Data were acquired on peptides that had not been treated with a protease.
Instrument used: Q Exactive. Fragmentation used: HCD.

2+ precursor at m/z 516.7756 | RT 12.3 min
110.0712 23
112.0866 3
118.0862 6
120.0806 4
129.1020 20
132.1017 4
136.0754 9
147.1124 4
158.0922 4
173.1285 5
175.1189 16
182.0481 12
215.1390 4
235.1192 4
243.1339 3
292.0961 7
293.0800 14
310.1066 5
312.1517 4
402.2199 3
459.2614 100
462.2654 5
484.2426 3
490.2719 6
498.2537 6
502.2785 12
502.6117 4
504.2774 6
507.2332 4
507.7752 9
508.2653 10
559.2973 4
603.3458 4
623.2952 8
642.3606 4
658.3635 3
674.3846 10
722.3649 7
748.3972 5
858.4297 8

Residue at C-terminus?
Arginine, written R.

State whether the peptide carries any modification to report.
No reportable modification.

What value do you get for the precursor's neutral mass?
Neutral mass = 2 × (m/z − 1.00728) = 1031.537 Da.

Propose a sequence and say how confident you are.
DSRAVLSER
Confidence in the match: very strong, 99%

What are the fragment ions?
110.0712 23 unassigned
112.0866 3 Imm-R-NH3
118.0862 6 unassigned
120.0806 4 unassigned
129.1020 20 unassigned
132.1017 4 unassigned
136.0754 9 unassigned
147.1124 4 unassigned
158.0922 4 y1-NH3
173.1285 5 unassigned
175.1189 16 y1
182.0481 12 unassigned
215.1390 4 unassigned
235.1192 4 unassigned
243.1339 3 unassigned
292.0961 7 unassigned
293.0800 14 unassigned
310.1066 5 unassigned
312.1517 4 unassigned
402.2199 3 unassigned
459.2614 100 y8^2
462.2654 5 unassigned
484.2426 3 unassigned
490.2719 6 unassigned
498.2537 6 unassigned
502.2785 12 unassigned
502.6117 4 unassigned
504.2774 6 y4
507.2332 4 unassigned
507.7752 9 parent-H2O^2
508.2653 10 parent-NH3^2
559.2973 4 unassigned
603.3458 4 y5
623.2952 8 unassigned
642.3606 4 b6
658.3635 3 unassigned
674.3846 10 y6
722.3649 7 unassigned
748.3972 5 unassigned
858.4297 8 b8

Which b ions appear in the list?
b6 and b8.